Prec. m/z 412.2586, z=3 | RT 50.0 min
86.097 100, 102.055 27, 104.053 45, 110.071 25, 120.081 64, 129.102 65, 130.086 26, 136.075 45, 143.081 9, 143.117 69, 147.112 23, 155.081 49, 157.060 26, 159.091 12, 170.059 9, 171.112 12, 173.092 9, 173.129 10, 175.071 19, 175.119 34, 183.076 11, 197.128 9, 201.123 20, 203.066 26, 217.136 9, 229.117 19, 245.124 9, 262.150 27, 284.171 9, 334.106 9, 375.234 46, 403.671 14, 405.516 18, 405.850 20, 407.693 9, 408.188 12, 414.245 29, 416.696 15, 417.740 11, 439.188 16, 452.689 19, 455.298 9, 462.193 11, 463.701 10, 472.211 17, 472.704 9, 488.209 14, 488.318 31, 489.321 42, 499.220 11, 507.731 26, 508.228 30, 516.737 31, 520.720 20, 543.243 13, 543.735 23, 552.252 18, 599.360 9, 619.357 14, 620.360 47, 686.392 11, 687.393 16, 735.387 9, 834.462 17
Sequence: unknown
Neutral mass: 1233.754 Da

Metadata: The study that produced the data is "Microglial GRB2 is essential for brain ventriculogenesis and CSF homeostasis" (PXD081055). The biological material was derived from Mus musculus. Sample conditions: material: whole brain; genotype: wild type (Grb2 fl/fl control). Digestion was done with trypsin. Setup: Q Exactive Plus, HCD.